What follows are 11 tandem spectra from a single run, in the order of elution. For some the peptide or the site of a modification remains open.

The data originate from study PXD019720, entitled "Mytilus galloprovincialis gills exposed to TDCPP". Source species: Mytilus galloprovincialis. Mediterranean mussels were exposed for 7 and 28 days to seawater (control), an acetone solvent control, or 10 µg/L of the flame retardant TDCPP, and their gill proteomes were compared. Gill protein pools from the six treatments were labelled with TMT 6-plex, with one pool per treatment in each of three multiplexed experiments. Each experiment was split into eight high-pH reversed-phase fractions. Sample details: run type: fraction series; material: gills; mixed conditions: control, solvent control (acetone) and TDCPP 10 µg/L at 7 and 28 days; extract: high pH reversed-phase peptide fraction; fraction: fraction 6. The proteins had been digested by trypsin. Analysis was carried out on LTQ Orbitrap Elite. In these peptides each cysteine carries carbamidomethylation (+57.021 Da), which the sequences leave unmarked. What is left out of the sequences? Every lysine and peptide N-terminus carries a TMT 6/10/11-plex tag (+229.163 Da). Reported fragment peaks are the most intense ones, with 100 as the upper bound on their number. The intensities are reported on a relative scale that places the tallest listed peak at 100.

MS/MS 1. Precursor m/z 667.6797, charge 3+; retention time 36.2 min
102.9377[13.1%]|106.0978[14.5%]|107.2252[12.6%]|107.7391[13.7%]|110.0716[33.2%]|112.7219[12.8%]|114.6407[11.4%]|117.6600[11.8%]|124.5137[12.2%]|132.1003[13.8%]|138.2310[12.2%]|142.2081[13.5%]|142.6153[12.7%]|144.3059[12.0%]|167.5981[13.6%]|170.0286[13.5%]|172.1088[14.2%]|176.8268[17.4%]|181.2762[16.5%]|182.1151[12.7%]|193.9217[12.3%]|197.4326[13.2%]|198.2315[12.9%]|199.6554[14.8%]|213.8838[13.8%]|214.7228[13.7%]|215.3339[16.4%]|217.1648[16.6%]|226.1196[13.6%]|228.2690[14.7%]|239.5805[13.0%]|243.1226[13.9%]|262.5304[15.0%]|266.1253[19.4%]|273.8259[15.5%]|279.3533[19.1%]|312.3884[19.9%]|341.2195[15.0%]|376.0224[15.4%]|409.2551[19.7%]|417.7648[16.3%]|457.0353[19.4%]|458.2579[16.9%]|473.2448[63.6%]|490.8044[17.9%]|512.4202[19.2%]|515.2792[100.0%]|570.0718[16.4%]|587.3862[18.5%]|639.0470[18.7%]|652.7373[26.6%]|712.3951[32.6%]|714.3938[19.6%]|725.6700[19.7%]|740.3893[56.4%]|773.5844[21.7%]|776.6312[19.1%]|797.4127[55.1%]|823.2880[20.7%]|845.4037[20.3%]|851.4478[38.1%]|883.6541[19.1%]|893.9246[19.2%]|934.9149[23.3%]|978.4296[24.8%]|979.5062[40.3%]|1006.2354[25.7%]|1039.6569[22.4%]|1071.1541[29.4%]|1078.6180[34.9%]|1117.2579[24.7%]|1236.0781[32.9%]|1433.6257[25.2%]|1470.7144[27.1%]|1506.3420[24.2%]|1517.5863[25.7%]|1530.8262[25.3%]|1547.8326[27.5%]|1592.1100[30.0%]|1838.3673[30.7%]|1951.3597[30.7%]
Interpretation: GGGGGPQGPQQHQLPSNR
Probability: 90%
Other possibilities: none close
Backbone bonds with an ion: 8 of 17; Observed mass: 2000.017 Da
Matched peaks: 473.2448 -> y4; 714.3938 -> y6; 851.4478 -> y7; 979.5062 -> y8; 458.2579 -> b4; 515.2792 -> b5; 740.3893 -> b7; 797.4127 -> b8; 712.3951 -> a7; 110.0716 -> imm H

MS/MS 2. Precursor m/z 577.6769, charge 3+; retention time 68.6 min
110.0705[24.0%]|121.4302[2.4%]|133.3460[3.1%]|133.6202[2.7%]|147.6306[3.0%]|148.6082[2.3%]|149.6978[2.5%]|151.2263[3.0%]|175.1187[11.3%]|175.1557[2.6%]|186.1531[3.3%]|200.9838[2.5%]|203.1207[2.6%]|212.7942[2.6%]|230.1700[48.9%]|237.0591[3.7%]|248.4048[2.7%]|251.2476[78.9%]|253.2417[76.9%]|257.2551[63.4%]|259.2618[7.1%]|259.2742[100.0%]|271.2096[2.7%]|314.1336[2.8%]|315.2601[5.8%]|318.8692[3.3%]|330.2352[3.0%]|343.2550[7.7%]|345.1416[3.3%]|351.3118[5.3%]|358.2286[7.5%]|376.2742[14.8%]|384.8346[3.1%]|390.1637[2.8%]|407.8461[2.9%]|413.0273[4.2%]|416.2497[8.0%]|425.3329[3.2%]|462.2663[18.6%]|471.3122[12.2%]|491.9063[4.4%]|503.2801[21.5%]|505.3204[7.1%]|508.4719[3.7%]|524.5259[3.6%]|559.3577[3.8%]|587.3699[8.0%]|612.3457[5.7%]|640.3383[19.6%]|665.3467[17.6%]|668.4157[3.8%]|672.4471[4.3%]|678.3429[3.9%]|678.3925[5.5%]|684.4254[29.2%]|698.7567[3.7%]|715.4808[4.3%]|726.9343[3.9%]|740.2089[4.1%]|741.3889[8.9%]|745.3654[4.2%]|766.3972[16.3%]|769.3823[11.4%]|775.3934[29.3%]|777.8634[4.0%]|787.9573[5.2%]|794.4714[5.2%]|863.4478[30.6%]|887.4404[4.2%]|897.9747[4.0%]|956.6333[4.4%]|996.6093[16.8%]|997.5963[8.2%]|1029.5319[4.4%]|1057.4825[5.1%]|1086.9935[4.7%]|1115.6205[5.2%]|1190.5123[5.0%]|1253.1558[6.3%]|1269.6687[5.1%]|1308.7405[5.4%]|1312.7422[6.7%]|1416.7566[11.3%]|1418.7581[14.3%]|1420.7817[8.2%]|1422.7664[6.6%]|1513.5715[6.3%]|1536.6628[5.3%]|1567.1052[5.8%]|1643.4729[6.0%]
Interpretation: QKLQPTDISSR
Probability: 90%
Other possibilities: none close
Backbone bonds with an ion: 6 of 10; Observed mass: 1730.009 Da
Matched peaks: 175.1187 -> y1; 462.2663 -> y4; 678.3429 -> y6; 775.3934 -> y7; 358.2286 -> b1; 715.4808 -> b2; 956.6333 -> b4; 678.3925 -> y10-H2O^2; 330.2352 -> a1; 230.1700 -> cleaved tag

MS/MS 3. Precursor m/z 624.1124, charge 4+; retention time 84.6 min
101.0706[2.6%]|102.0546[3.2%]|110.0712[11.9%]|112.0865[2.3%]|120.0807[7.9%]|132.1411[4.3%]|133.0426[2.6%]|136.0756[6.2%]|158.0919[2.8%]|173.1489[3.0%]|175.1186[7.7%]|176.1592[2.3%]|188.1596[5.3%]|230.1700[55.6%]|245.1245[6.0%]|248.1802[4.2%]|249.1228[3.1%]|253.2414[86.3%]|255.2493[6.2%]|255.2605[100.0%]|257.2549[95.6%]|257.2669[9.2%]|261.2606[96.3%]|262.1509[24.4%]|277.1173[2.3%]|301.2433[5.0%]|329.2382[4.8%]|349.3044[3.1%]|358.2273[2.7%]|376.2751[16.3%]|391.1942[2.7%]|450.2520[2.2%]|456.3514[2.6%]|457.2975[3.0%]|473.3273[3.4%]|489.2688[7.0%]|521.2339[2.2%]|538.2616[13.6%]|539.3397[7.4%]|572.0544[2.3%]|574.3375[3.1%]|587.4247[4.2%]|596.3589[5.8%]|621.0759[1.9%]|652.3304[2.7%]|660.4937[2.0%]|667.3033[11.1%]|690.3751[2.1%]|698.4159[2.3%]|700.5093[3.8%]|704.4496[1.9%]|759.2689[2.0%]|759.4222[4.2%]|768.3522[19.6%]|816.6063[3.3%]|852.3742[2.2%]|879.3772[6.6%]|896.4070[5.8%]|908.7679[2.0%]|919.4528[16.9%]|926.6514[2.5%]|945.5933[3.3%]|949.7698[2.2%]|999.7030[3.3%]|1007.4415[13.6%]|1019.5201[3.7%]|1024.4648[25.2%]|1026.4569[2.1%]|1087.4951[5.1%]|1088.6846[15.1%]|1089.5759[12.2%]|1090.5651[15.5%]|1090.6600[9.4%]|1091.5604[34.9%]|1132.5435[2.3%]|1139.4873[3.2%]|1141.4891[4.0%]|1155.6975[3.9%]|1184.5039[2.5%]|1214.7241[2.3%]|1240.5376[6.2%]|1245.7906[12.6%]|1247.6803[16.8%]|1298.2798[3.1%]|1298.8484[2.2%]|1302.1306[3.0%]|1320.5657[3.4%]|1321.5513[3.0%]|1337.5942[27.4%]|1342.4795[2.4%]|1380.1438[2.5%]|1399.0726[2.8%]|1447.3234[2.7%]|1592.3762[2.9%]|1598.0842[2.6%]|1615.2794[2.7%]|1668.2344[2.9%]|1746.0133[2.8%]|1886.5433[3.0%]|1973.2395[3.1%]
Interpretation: KLVKPTDQQTEFESR
Probability: 99%
Other possibilities: none close
Backbone bonds with an ion: 13 of 14; Observed mass: 2492.420 Da
Matched peaks: 175.1186 -> y1; 262.1509 -> y2; 391.1942 -> y3; 538.2616 -> y4; 667.3033 -> y5; 768.3522 -> y6; 896.4070 -> y7; 1024.4648 -> y8; 1139.4873 -> y9; 1240.5376 -> y10; 1337.5942 -> y11; 587.4247 -> b1; 700.5093 -> b2; 158.0919 -> y1-NH3; 245.1245 -> y2-NH3; 521.2339 -> y4-NH3; 879.3772 -> y7-NH3; 1007.4415 -> y8-NH3; 1320.5657 -> y11-NH3; 101.0706 -> imm Q; 102.0546 -> imm E; 112.0865 -> imm R-NH3; 120.0807 -> imm F; 230.1700 -> cleaved tag

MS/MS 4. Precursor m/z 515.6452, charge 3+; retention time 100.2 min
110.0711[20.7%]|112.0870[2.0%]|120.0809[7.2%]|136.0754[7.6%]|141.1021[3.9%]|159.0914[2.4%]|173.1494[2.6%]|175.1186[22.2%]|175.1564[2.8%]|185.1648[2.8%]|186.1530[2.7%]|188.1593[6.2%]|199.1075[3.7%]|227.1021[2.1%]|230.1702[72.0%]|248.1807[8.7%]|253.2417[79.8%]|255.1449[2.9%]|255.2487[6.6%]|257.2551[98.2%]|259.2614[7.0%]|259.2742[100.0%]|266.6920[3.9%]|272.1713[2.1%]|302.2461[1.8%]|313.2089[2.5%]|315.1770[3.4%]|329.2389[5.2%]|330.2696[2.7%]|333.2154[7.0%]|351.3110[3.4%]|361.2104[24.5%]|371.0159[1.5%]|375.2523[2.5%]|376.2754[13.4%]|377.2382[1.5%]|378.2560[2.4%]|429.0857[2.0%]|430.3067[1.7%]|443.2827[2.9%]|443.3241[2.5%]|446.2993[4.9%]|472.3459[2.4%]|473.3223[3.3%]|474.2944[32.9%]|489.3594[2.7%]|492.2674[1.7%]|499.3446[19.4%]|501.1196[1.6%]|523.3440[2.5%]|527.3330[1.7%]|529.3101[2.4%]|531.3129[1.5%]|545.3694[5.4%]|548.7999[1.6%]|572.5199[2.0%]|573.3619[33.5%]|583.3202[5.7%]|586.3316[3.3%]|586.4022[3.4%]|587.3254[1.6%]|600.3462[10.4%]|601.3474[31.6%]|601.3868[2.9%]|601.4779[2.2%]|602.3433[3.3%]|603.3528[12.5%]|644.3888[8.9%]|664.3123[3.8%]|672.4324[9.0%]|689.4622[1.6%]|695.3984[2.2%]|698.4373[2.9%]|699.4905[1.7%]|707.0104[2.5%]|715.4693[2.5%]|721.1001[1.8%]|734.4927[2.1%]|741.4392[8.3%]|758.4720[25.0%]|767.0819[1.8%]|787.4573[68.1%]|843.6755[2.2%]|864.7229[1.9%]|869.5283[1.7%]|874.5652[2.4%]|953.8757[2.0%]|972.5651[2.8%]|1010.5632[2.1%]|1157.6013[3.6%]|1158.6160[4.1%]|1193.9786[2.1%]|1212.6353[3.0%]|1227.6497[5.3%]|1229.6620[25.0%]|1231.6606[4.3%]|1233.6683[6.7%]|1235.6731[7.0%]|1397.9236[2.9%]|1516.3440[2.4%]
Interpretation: MLVVDPEKR
Probability: 99%
Other possibilities: none close
Backbone bonds with an ion: 7 of 8; Observed mass: 1543.914 Da
Matched peaks: 175.1186 -> y1; 266.6920 -> y2^2; 758.4720 -> y4; 972.5651 -> y6; 361.2104 -> b1; 474.2944 -> b2; 573.3619 -> b3; 672.4324 -> b4; 787.4573 -> b5; 644.3888 -> y3-NH3; 741.4392 -> y4-NH3; 333.2154 -> a1; 446.2993 -> a2; 545.3694 -> a3; 112.0870 -> imm R-NH3; 230.1702 -> cleaved tag

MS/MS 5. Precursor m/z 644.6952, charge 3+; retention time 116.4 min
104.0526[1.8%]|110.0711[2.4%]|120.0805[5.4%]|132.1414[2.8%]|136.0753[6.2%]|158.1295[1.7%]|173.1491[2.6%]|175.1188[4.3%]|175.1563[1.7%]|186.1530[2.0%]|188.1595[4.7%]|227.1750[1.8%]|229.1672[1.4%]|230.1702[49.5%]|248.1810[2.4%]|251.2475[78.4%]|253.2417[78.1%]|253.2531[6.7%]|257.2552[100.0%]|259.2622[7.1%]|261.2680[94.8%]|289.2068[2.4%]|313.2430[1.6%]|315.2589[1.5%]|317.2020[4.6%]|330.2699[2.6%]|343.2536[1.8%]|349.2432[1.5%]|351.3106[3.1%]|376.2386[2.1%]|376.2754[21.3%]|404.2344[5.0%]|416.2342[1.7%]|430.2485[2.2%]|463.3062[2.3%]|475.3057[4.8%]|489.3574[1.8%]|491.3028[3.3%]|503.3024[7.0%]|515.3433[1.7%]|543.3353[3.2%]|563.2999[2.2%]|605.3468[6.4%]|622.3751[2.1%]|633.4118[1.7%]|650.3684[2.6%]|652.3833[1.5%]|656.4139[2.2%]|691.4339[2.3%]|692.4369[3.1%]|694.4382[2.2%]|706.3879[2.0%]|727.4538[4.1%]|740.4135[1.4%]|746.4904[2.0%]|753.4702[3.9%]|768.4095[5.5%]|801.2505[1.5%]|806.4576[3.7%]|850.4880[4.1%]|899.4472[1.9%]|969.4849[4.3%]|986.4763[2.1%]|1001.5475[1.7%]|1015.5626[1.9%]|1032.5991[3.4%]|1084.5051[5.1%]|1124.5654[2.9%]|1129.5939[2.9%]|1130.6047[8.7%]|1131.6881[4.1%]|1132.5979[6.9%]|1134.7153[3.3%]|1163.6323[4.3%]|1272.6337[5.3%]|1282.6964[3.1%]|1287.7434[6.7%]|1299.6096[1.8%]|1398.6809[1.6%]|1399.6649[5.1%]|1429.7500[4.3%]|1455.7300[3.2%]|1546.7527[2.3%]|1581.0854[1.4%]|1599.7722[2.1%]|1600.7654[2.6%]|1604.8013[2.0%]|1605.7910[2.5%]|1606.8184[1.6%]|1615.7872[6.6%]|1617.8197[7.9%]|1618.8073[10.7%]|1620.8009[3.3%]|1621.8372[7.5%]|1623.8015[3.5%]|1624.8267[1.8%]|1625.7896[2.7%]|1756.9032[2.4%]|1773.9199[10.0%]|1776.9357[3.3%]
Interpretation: SSVFGFDDKDK
Probability: 90%
Other possibilities: none close
Backbone bonds with an ion: 8 of 10; Observed mass: 1931.064 Da
Matched peaks: 376.2754 -> y1; 491.3028 -> y2; 1282.6964 -> y7; 1429.7500 -> y8; 317.2020 -> b1; 404.2344 -> b2; 503.3024 -> b3; 650.3684 -> b4; 969.4849 -> b7; 1084.5051 -> b8; 706.3879 -> y8-H2O^2; 289.2068 -> a1; 376.2386 -> a2; 475.3057 -> a3; 622.3751 -> a4; 120.0805 -> imm F; 230.1702 -> cleaved tag

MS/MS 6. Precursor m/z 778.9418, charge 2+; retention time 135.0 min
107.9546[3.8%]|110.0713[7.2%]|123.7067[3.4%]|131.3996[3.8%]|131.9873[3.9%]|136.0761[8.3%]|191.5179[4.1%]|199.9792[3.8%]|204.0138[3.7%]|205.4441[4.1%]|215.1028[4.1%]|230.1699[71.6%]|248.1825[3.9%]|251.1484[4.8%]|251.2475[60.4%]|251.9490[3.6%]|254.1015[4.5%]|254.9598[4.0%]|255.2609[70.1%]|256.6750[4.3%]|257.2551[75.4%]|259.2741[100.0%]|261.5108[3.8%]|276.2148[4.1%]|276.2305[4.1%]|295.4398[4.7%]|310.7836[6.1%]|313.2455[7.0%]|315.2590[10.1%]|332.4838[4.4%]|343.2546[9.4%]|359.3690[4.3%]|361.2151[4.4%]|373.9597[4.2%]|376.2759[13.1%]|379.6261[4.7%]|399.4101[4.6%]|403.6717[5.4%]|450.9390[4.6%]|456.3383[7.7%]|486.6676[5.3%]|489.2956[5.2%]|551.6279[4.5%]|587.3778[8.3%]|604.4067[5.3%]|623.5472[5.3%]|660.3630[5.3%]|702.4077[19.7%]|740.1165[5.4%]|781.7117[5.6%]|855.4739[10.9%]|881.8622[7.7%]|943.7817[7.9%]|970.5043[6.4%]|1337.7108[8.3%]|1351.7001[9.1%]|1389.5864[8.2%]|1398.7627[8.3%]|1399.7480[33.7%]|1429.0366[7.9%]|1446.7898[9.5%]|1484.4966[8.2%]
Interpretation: LLMDYTSQK
Probability: 90%
Other possibilities: none close
Backbone bonds with an ion: 5 of 8; Observed mass: 1555.869 Da
Matched peaks: 376.2759 -> y1; 855.4739 -> y5; 970.5043 -> y6; 343.2546 -> b1; 456.3383 -> b2; 587.3778 -> b3; 702.4077 -> b4; 315.2590 -> a1; 136.0761 -> imm Y; 230.1699 -> cleaved tag

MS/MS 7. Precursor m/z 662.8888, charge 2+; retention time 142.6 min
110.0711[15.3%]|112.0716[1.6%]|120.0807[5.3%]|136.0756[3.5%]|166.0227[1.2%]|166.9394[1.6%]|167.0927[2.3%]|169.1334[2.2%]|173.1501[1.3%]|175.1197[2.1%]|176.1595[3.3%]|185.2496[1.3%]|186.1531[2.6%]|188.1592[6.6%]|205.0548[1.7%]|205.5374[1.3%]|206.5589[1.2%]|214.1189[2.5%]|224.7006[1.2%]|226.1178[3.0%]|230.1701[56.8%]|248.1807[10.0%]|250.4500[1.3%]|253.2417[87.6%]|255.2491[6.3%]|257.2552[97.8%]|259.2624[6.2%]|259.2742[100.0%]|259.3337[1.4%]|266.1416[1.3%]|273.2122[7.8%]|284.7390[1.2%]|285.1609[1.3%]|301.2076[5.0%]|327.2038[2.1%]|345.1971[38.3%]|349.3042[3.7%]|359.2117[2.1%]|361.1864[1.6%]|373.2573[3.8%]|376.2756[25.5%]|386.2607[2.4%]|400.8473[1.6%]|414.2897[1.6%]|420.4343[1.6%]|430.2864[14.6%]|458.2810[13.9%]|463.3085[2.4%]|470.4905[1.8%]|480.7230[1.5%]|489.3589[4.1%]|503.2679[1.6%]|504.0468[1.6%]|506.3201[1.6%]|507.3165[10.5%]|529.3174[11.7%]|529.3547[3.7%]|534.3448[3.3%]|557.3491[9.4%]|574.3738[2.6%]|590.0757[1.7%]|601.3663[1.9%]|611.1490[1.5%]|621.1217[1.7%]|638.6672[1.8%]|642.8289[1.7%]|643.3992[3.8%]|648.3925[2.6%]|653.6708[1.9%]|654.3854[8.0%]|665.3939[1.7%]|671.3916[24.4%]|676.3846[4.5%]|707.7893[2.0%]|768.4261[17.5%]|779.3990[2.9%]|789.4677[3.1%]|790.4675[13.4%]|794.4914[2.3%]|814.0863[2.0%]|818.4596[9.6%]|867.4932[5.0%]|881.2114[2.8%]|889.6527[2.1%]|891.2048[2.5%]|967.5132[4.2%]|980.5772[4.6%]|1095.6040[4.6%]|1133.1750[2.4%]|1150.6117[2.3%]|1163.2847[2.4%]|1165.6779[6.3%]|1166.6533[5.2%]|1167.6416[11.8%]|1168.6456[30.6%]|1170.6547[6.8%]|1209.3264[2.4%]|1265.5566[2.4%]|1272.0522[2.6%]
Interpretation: DIVNFMK
Probability: 99%
Other possibilities: none close
Backbone bonds with an ion: 6 of 6; Observed mass: 1323.763 Da
Matched peaks: 376.2756 -> y1; 507.3165 -> y2; 654.3854 -> y3; 768.4261 -> y4; 867.4932 -> y5; 980.5772 -> y6; 345.1971 -> b1; 458.2810 -> b2; 557.3491 -> b3; 671.3916 -> b4; 818.4596 -> b5; 430.2864 -> a2; 529.3547 -> a3; 643.3992 -> a4; 790.4675 -> a5; 327.2038 -> int IVN; 361.1864 -> int VNF; 120.0807 -> imm F; 230.1701 -> cleaved tag

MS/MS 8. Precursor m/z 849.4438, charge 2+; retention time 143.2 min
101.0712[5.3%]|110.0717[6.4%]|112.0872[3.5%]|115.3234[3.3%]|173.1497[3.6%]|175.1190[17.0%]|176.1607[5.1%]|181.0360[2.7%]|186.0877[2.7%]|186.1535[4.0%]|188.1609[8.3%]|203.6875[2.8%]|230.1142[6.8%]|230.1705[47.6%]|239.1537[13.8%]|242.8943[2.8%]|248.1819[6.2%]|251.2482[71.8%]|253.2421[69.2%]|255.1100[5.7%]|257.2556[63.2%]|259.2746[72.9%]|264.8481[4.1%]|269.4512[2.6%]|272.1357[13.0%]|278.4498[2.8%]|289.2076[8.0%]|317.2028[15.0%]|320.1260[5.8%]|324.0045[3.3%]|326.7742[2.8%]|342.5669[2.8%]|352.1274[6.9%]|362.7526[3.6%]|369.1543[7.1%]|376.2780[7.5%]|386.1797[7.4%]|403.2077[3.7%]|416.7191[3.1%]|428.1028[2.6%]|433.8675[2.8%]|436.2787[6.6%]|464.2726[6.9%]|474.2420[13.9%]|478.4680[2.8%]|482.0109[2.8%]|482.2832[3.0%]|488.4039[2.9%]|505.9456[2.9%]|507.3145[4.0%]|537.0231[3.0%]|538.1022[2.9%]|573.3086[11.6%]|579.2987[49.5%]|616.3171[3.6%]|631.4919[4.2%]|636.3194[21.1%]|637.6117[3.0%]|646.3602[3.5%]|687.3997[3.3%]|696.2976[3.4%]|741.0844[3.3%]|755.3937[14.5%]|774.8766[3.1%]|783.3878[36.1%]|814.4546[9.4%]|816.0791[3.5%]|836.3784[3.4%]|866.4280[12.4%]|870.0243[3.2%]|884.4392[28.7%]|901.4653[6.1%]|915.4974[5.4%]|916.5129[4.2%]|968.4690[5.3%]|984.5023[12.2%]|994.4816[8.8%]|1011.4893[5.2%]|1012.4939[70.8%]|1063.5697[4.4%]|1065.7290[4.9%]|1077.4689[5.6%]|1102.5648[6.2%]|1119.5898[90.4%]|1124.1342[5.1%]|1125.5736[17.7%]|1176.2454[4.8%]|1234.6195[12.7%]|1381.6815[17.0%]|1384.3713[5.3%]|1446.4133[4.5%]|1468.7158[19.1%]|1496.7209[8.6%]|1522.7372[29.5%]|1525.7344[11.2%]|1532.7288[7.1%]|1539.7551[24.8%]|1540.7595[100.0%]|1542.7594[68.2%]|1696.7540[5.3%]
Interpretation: SFDGFTQIVANNR
Probability: 99%
Other possibilities: none close
Backbone bonds with an ion: 11 of 12; Observed mass: 1696.873 Da
Matched peaks: 175.1190 -> y1; 403.2077 -> y3; 474.2420 -> y4; 573.3086 -> y5; 814.4546 -> y7; 915.4974 -> y8; 1119.5898 -> y10; 1234.6195 -> y11; 1381.6815 -> y12; 317.2028 -> b1; 464.2726 -> b2; 579.2987 -> b3; 636.3194 -> b4; 783.3878 -> b5; 884.4392 -> b6; 1012.4939 -> b7; 1125.5736 -> b8; 272.1357 -> y2-NH3; 386.1797 -> y3-NH3; 1102.5648 -> y10-NH3; 866.4280 -> b6-H2O; 994.4816 -> b7-H2O; 289.2076 -> a1; 436.2787 -> a2; 755.3937 -> a5; 984.5023 -> a7; 320.1260 -> int FDG; 101.0712 -> imm Q; 112.0872 -> imm R-NH3; 230.1705 -> cleaved tag

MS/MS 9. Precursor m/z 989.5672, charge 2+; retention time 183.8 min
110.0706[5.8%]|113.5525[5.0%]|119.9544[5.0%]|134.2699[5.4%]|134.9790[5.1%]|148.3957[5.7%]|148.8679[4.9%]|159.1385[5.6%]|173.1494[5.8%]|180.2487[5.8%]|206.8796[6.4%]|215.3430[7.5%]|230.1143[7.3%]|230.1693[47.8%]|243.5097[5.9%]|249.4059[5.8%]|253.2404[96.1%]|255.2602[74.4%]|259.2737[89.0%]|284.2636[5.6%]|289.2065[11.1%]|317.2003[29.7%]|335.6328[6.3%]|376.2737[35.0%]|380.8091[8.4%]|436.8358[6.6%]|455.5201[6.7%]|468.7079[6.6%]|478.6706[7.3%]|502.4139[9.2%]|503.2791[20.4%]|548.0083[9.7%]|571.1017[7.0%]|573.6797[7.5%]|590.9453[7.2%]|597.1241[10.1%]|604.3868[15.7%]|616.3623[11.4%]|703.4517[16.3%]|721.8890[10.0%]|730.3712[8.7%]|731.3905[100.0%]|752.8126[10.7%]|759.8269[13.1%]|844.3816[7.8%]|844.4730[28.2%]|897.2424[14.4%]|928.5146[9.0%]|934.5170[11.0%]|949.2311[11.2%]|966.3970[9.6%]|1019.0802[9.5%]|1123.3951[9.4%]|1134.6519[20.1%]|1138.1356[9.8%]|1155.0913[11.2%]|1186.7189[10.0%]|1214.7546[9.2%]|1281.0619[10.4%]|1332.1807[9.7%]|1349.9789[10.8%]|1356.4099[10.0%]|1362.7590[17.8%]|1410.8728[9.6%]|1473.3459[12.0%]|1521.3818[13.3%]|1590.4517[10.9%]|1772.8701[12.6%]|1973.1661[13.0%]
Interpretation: SWIDITTTQVLDK
Probability: 99%
Other possibilities: none close
Backbone bonds with an ion: 8 of 12; Observed mass: 1977.120 Da
Matched peaks: 376.2737 -> y1; 604.3868 -> y3; 703.4517 -> y4; 1134.6519 -> y8; 1362.7590 -> y10; 317.2003 -> b1; 503.2791 -> b2; 616.3623 -> b3; 731.3905 -> b4; 844.4730 -> b5; 289.2065 -> a1; 230.1693 -> cleaved tag

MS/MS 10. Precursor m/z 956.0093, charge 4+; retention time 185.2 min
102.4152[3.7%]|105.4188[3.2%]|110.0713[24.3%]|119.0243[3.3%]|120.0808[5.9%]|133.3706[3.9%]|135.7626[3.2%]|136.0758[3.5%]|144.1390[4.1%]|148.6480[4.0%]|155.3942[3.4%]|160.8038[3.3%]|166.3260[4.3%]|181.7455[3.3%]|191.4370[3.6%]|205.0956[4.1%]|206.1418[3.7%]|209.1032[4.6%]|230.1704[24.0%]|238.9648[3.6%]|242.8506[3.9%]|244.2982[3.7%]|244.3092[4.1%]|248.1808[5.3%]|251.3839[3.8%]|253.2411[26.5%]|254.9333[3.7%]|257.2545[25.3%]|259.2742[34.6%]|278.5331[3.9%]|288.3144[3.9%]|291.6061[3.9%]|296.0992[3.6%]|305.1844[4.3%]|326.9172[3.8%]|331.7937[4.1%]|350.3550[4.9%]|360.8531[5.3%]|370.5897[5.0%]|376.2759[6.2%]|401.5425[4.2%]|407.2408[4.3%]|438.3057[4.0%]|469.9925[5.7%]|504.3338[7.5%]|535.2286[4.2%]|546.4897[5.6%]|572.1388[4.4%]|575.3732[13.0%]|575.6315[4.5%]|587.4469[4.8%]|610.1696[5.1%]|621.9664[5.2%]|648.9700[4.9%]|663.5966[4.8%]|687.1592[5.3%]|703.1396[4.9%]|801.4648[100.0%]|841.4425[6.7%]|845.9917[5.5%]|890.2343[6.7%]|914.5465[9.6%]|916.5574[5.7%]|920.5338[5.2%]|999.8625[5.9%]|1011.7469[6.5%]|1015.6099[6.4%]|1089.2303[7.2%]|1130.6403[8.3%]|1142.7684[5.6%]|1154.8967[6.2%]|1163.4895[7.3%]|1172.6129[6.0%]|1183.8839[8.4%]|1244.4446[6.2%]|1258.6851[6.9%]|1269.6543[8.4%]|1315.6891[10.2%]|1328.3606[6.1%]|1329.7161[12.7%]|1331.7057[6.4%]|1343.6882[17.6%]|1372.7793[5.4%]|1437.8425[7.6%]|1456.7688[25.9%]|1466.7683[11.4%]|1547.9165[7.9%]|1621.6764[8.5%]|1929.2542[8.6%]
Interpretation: GDRPDAQNFLIIITDGVSNVHAENTIPEAQK
Probability: 90%
Other possibilities: none close
Backbone bonds with an ion: 12 of 30; Observed mass: 3820.008 Da
Matched peaks: 376.2759 -> y1; 504.3338 -> y2; 575.3732 -> y3; 801.4648 -> y5; 914.5465 -> y6; 1015.6099 -> y7; 1258.6851 -> y9; 1329.7161 -> y10; 1466.7683 -> y11; 841.4425 -> b6; 1343.6882 -> b10; 1456.7688 -> b11; 1315.6891 -> a10; 110.0713 -> imm H; 120.0808 -> imm F; 230.1704 -> cleaved tag

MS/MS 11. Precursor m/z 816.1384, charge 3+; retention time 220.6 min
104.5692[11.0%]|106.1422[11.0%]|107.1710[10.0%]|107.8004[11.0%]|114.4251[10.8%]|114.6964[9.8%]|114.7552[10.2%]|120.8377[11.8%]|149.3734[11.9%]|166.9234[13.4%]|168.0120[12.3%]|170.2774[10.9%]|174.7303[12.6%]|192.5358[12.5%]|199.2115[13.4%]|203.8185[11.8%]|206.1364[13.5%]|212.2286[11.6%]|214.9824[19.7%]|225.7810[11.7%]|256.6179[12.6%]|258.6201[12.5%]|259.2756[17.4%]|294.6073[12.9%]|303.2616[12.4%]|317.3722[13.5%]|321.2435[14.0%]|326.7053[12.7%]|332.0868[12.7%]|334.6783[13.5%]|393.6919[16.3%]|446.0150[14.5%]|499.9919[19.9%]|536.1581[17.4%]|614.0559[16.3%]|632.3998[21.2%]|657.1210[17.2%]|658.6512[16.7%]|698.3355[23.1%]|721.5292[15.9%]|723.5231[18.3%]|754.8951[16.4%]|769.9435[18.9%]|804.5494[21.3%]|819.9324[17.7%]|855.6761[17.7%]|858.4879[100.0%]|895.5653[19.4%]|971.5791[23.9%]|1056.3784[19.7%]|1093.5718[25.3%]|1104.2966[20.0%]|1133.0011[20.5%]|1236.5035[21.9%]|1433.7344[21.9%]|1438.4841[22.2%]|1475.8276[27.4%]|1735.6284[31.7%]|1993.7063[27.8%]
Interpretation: VVFGPELVLLGPDEQFTK
Probability: 60%
Other possibilities: none close
Observed mass: 2445.393 Da
Matched peaks: 1093.5718 -> y7; 1475.8276 -> y11; 632.3998 -> b4; 858.4879 -> b6; 971.5791 -> b7